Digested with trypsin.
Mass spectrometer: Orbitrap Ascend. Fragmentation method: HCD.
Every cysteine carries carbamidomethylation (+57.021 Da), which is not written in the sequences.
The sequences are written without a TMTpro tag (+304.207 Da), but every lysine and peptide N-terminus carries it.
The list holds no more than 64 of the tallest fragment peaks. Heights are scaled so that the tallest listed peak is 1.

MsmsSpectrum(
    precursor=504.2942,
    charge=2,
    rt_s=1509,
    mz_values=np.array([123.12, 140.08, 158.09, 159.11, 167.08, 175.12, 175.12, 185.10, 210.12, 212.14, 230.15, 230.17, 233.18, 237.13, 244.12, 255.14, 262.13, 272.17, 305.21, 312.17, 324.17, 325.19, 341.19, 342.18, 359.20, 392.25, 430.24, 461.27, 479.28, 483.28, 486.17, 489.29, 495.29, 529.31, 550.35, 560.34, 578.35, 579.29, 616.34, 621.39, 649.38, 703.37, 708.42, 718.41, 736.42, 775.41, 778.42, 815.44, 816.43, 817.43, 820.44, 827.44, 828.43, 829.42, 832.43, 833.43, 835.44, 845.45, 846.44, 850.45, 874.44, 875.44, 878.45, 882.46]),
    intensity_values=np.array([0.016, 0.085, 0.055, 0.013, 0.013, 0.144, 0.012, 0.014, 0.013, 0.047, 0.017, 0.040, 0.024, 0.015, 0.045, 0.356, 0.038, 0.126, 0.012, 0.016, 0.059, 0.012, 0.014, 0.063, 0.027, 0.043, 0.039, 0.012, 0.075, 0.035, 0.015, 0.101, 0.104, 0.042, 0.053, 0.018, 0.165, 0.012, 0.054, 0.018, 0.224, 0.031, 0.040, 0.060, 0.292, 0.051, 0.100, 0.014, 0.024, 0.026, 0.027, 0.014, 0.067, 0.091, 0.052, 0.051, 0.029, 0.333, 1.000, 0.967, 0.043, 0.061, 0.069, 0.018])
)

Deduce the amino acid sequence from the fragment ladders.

The precursor at m/z 504.2942 with charge 2+ has a neutral mass of 1006.574 Da.

Reading the y ions from the C-terminus, with water plus a proton (19.018) as the start:
y1 175.12: +156.10 = R
y2 272.17: +97.05 = P
y3 359.20: +87.03 = S
y4 430.24: +71.04 = A
y5 529.31: +99.07 = V
y6 616.34: +87.03 = S
The gap from the last y ion to the whole peptide (MH+) is 391.24, which corresponds to S with the terminal +304.21

From a start of one proton (1.007), the b ions read from the N-terminal end:
b1 392.25: +391.24 = S with the terminal +304.21
b2 479.28: +87.03 = S
b3 578.35: +99.07 = V
b4 649.38: +71.03 = A
b5 736.42: +87.04 = S
From the last b ion to the whole peptide (MH+, less water): 253.15 = tentatively P + R, order unknown

Result: SSVASPR, 1006.573 Da (calculated).

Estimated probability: 99%
Fragment assignments: 255.14 is y2-NH3, 736.42 is b5, 649.38 is b4, 578.35 is b3, 175.12 is y1, 272.17 is y2, 495.29 is p-H2O++, 479.28 is b2, 342.18 is y3-NH3, 718.41 is b5-H2O, 158.09 is y1-NH3, 616.34 is y6, 550.35 is a3, 392.25 is b1, 529.31 is y5, 708.42 is a5, 430.24 is y4, 359.20 is y3, 560.34 is b3-H2O, 621.39 is a4, 341.19 is y3-H2O, 305.21 is tag ion, 461.27 is b2-H2O